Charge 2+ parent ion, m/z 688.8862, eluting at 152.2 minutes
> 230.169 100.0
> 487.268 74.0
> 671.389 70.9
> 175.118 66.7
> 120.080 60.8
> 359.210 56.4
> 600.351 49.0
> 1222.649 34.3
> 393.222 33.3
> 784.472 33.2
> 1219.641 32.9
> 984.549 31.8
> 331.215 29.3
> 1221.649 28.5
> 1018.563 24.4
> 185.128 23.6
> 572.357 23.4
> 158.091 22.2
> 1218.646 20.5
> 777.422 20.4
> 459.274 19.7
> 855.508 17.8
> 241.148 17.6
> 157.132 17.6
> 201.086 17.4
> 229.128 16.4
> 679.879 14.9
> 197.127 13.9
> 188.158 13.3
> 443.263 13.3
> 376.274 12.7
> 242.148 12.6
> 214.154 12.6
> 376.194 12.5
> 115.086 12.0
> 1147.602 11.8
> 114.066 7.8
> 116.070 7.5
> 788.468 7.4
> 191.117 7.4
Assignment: [TMT6plex]-EQLAIAEFAR 0.99
Modifications: a TMT 6/10/11-plex tag on the N-terminus
Calculated monoisotopic mass: 1375.7663 Da
Error: -6.1 ppm
Explained intensity: 78%
Bond coverage: 8 of 9
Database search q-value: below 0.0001
Interpreted peaks:
175.12	y1
393.22	y3
777.42	y7
1018.56	y9
359.21	b1
487.27	b2
600.35	b3
671.39	b4
784.47	b5
855.51	b6
984.55	b7
158.09	y1-NH3
229.13	y2-NH3
376.19	y3-NH3
331.22	a1
459.27	a2
572.36	a3
679.88	precursor-H2O^2
157.13	int LA-CO
185.13	int LA
201.09	int AE
214.15	int QL-CO
242.15	int QL
120.08	Imm-F
230.17	whole tag

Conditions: The study's record names Mus musculus and Rattus norvegicus. Protease for the digest: trypsin. The mass spectrometer was Q Exactive HF.